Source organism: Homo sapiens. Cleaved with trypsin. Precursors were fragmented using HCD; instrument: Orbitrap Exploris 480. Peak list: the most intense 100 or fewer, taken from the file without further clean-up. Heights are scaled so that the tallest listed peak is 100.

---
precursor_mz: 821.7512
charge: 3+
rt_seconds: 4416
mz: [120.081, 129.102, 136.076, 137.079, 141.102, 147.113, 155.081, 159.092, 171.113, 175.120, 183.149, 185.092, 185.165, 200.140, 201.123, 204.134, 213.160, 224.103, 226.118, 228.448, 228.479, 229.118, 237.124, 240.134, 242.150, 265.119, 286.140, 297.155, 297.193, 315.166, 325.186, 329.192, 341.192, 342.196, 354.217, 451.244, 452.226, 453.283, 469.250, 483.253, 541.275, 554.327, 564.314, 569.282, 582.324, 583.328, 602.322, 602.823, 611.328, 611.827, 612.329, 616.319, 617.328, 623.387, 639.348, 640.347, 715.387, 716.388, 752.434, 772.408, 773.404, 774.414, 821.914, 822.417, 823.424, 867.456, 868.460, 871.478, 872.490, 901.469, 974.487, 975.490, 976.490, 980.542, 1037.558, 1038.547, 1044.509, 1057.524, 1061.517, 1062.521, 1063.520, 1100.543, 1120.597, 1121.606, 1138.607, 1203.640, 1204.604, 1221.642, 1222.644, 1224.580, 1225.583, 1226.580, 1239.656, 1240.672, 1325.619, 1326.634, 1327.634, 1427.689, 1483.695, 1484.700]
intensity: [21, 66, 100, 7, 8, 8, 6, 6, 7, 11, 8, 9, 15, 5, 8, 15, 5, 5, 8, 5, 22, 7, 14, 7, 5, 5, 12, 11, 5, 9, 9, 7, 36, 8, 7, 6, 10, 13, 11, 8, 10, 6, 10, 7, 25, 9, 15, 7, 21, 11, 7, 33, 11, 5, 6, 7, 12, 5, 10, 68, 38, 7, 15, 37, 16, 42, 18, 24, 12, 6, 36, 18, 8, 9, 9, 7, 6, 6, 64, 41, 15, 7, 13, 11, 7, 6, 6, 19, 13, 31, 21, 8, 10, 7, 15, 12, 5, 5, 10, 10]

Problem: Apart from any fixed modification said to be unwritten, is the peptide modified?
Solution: Yes, as follows: acetylation on the N-terminus.

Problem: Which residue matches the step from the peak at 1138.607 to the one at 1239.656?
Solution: A gap of 101.049 fits threonine (T), residue mass 101.048.

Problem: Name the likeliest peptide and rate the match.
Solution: [+42.0106]-SKGPAVGIDLGTTYSCVGVFQHGK
Assignment confidence: almost certain

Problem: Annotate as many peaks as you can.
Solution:
* 136.076 = Y immonium
* 772.408 = y7
* 129.102 = y1-H2O
* 1061.517 = y10
* 867.456 = b9
* 1062.521 = y10 iso1
* 341.192 = y3
* 974.487 = y9
* 616.319 = y5
* 1224.580 = y11
* 582.324 = b6
* 871.478 = y8
* 120.081 = F immonium
* 611.328 = b13-H2O(2+)
* 1225.583 = y11 iso1
* 1221.642 = b13-H2O
* 975.490 = y9 iso1
* 868.460 = b9 iso1
* 1063.520 = y10 iso2
* 204.134 = y2
* 1325.619 = y12
* 237.124 = internal TY-CO
* 1222.644 = b13-H2O iso1
* 1120.597 = b12-H2O
* 286.140 = internal GID
* 715.387 = y6
* 611.827 = b13-H2O(2+) iso1
* 617.328 = y5 iso1
* 469.250 = y4
* 1121.606 = b12-H2O iso1
* 297.155 = b3-H2O
* 752.434 = b8
* 564.314 = b6-H2O
* 452.226 = y4-NH3
* 1484.700 = y14 iso1
* 1483.695 = y14
* 1239.656 = b13
* 980.542 = b10
* 1037.558 = b11
* 315.166 = b3
* 325.186 = internal GPAV
* 583.328 = b6 iso1
* 201.123 = internal ID-CO
* 1226.580 = y11 iso2
* 976.490 = y9 iso2
* 226.118 = internal GPA
* 147.113 = y1
* 342.196 = y3 iso1
* 483.253 = b5
* 229.118 = internal ID
* 1138.607 = b12
* 137.079 = Y immonium iso1
* 240.134 = b2-H2O
* 612.329 = b13-H2O(2+) iso2
* 171.113 = internal AV
* 451.244 = y4-H2O
* 554.327 = a6
* 639.348 = b7
* 155.081 = internal GP
* 716.388 = y6 iso1
* 265.119 = internal TY

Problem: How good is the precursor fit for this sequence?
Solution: The mass error is +2.2 ppm, as the calculated m/z is 821.7494.

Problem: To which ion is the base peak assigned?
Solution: mz=136.076; ion=Y immonium; description=the immonium ion of tyrosine